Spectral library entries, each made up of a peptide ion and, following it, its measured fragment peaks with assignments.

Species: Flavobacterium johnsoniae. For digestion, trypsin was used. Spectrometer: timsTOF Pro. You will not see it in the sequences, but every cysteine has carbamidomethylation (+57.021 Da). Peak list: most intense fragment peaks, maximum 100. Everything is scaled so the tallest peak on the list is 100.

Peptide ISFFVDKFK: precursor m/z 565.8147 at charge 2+
219.15,23
235.11,17 <SF internal>
244.12,3
249.18,13
302.18,17
348.20,13 <b3>
373.18,4
374.17,14
382.17,9
394.17,13
416.18,21
422.27,16 <y3>
467.27,8
481.24,9 <SFFV internal>
483.26,10
484.72,4
490.26,10 <FVDK internal>
495.27,20 <b4>
500.78,12
501.27,5
505.28,3
509.28,14 <y8^2+>
510.28,15
537.30,39 <y4>
541.91,7
552.28,13
556.81,12 <precursor-H2O^2+>
572.39,7
588.33,7
629.35,4
636.37,75 <y5>
693.37,21
693.40,9
701.43,6
720.31,10
743.40,6
765.43,7 <y6-H2O>
766.40,10
767.45,9
778.40,9
783.44,100 <y6>
784.38,12
802.41,11
806.48,20
930.49,5
930.51,39 <y7>
982.51,7
1017.54,49 <y8>
Conf.: 0.99

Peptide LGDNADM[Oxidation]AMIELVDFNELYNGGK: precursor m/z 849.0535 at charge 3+
243.13,15 <IE internal>
244.09,10 <NE internal>
263.10,10 <DF internal>
328.19,14 <LVD internal>
329.19,10
339.17,9
342.11,11
358.18,15 <y4-NH3>
379.20,9
387.20,12
396.26,12
430.21,11
454.19,13 <b5-NH3>
464.20,9
465.27,9
468.19,11
506.19,18 <DFNE internal>
512.74,13 <y9-NH3^2+>
521.75,12
524.25,14
524.72,14
525.22,32
533.21,12
538.26,59 <y5>
549.23,11
571.31,9
572.73,10
574.31,10
586.25,17 <b6>
589.25,69
618.27,11
619.78,10 <y11-NH3^2+>
620.20,10
621.28,10
623.28,14
633.27,9
633.33,9
637.27,12
639.24,9
646.29,22
649.28,9
650.30,13
650.75,11
651.34,52 <y6>
667.26,13
668.32,12
673.35,10
674.28,13
680.81,10
689.34,11
692.33,9
695.32,23
716.28,13
718.35,10
722.40,11
723.67,15
733.29,9 <b7>
738.33,15
746.28,12
746.89,10
765.32,9
773.06,13
776.32,11
804.31,11 <b8>
824.37,13
829.68,12
839.37,21
844.05,9
864.78,17
866.89,10
876.40,20 <y8-H2O>
877.03,14
894.44,74 <y8>
935.36,100 <b9>
947.92,19
949.42,17
972.82,9
980.40,12
980.44,12
981.94,10
1017.47,10
1041.50,19 <y9>
1048.45,60 <b10>
1052.47,9
1058.47,9
1066.46,10
1121.50,10 <y20-H2O^2+>
1139.50,20 <y10-NH3>
1156.53,68 <y10>
1162.47,9
1177.48,82 <b11>
1199.58,9
1200.02,9
1255.60,16 <y11>
1256.63,20
1264.54,10
1282.08,10
1290.57,23 <b12>
1389.71,14
1504.65,9 <b14>
Conf.: 0.90
Next best: LGDNADMAM[Oxidation]IELVDFNELYNGGK 0.05

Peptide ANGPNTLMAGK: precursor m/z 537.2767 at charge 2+
216.11,16
217.10,21
234.09,19
239.11,14
243.11,12 <b3>
273.16,10
275.17,36 <y3>
276.18,17
288.20,24
293.16,10
298.17,10
346.18,15
350.10,16
352.16,10
361.15,13
368.16,9
370.17,12 <GPNT internal>
404.18,18
406.21,63 <y4>
407.71,16 <y8-NH3^2+>
408.18,10
408.20,11
408.71,44
416.22,15 <y8^2+>
420.16,13
426.24,15
427.72,15
434.13,11
435.20,12
437.17,16 <b5-NH3>
441.73,20
443.23,13
443.27,10
445.74,21
448.21,20
449.18,11
453.18,11
457.25,11
458.17,13
466.22,27
471.21,14
481.68,14
482.24,10
483.21,18
484.20,15
484.75,22
493.21,16
498.74,18
501.75,58 <y10^2+>
503.28,10
507.74,17
516.72,19
519.21,14
519.29,87 <y5>
519.76,11
528.27,47 <precursor-H2O^2+>
542.24,11
543.16,14
559.26,11
560.28,11
571.30,18
573.30,15
580.28,12
590.26,10
617.27,11
620.34,100 <y6>
625.31,14
651.26,10
651.31,22 <b7-NH3>
652.31,16
672.34,16
678.30,31
686.34,12
690.29,14
690.32,10
693.30,16
708.19,9
716.37,17 <y7-H2O>
717.36,23 <y7-NH3>
718.33,12
724.33,14
734.37,33
734.39,25 <y7>
740.87,18
745.37,10
764.35,14
765.34,16
813.43,16 <y8-H2O>
817.43,13
824.41,10
829.45,11
831.43,38 <y8>
833.43,18
868.38,11
888.46,59 <y9>
890.47,11
949.45,15
971.44,14
1002.42,10
1055.53,93
Conf.: 0.99